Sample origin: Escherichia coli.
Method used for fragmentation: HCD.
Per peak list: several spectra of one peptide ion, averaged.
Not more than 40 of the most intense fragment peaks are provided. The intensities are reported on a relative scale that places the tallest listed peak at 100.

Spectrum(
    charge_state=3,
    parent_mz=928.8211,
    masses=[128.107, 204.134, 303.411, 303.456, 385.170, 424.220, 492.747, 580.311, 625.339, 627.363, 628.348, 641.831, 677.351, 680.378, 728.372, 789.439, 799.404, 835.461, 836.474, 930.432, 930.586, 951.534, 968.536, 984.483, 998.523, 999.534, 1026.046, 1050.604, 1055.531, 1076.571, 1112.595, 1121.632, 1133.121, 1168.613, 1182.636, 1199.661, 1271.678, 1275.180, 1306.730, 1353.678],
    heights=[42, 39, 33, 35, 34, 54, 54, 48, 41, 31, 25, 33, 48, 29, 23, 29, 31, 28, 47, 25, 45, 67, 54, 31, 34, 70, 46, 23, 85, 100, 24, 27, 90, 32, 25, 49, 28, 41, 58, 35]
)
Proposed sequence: DRNTAIGAGAGALGGAVLTDGSTLGTLGGAAV
ID confidence: 0.60
Labelled peaks: 728.372 is b7, 799.404 is b8 +A, 984.483 is b11 +GAG, 492.747 is b11(2+), 1055.531 is b12 +A, 1168.613 is b13 +L, 641.831 is b15(2+) +GG, 1353.678 is b16 +A, 677.351 is b16(2+)